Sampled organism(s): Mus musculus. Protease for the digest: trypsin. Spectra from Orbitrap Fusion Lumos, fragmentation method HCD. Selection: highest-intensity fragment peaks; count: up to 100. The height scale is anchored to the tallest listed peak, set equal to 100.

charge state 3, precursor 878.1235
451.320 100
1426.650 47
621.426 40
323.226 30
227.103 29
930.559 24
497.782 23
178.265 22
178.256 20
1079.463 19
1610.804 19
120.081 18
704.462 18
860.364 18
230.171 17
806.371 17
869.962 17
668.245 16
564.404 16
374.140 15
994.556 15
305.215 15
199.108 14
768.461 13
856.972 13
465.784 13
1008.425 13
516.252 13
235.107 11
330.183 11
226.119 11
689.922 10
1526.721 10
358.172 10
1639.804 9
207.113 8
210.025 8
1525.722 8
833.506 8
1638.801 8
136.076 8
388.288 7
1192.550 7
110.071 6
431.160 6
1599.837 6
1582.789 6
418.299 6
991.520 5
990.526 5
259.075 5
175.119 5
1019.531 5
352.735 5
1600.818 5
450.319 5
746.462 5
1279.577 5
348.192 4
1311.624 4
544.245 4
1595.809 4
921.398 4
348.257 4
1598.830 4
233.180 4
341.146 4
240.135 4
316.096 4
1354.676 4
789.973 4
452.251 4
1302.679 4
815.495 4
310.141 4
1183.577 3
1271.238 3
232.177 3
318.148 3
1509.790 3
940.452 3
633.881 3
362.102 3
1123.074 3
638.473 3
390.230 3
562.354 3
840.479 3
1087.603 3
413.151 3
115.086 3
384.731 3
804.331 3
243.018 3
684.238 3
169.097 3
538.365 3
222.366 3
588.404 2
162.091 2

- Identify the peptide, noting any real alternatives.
  FSIASDYRLEEDVLPEM(ox)GIK(tmtpro)
Chance of being right: 99%

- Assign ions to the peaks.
  m/z 451.320: y1
m/z 564.404: y2
m/z 621.426: y3
m/z 768.461: y4
m/z 384.731: y4 2+
m/z 994.556: y6
m/z 497.782: y6 2+
m/z 235.107: b2
m/z 348.192: b3
m/z 940.452: b8
m/z 1311.624: b11
m/z 1426.650: b12
m/z 1525.722: b13
m/z 1638.801: b14
m/z 704.462: y4-CH4SO
m/z 352.735: y4-CH4SO 2+
m/z 833.506: y5-CH4SO
m/z 930.559: y6-CH4SO
m/z 465.784: y6-CH4SO 2+
m/z 330.183: b3-H2O
m/z 207.113: a2
m/z 1610.804: a14
m/z 318.148: int(M(ox)GI)
m/z 374.140: int(PEM(ox))
m/z 431.160: int(PEM(ox)G)
m/z 544.245: int(PEM(ox)GI)
m/z 120.081: immonium F
m/z 136.076: immonium Y
m/z 305.215: cleaved tag
m/z 1526.721: b13 isotope
m/z 1639.804: b14 isotope

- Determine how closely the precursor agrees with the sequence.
  The m/z calculates to 878.1215, so the error is +2.3 ppm.

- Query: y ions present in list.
  y1, y2, y3, y4 and y6.

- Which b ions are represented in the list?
  b2, b3, b8, b11, b12, b13 and b14.